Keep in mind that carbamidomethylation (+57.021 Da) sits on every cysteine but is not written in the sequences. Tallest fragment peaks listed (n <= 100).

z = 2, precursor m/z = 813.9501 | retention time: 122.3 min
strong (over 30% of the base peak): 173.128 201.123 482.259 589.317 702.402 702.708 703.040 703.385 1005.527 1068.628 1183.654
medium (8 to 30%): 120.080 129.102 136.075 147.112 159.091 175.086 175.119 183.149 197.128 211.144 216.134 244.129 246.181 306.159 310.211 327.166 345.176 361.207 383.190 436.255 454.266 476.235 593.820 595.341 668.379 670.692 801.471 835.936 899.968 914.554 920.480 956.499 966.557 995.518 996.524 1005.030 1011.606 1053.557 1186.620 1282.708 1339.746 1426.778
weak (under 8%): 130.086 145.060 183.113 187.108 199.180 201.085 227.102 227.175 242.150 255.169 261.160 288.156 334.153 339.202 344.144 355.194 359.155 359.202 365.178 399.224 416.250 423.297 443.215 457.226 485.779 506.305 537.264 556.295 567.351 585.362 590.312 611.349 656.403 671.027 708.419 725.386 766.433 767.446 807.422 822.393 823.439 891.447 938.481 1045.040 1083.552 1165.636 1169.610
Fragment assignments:
- 1183.654: y11
- 173.128: a2
- 702.402: y6
- 201.123: b2
- 1068.628: y10
- 589.317: y5
- 327.166: b4-H2O
- 1011.606: y9
- 1426.778: y14
- 801.471: y7
- 129.102: y1-H2O
- 183.149: internal PL-CO
- 246.181: y2
- 211.144: internal PL
- 244.129: internal VSG
- 345.176: b4
- 147.112: y1
- 310.211: internal PLV
- 476.235: y4
- 1339.746: y13
- 361.207: y3
- 383.190: internal N[+0.9840]GPL
- 914.554: y8
- 359.155: internal SGVN[+0.9840]
- 344.144: internal LDD
- 227.175: internal IL
- 423.297: internal PLVI
- 199.180: internal IL-CO
- 457.226: internal ILDD
- 145.060: internal SG
- 288.156: b3
- 443.215: internal LDDV
- 506.305: y9++
- 1165.636: y11-H2O
- 187.108: internal VS
- 183.113: b2-H2O
- 130.086: y1-NH3
Best candidate: TVSGVN[+0.9840]GPLVILDDVK
ID confidence: 0.99
Formula: C72H123N17O25 | Mass error: -1.2 ppm | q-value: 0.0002 | Observed mass: 1625.886 Da

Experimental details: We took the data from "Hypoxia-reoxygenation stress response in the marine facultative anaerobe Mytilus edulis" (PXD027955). Sample species: Mytilus edulis. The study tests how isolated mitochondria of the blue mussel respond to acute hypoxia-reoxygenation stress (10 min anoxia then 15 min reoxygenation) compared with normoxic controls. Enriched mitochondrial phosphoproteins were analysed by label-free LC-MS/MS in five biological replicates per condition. The sample: material: digestive gland mitochondria; extract: phosphoprotein enrichment; treatment: hypoxia-reoxygenation (10 min anoxia, 15 min reoxygenation). The digest was prepared with trypsin. Note that the instrument was Q Exactive.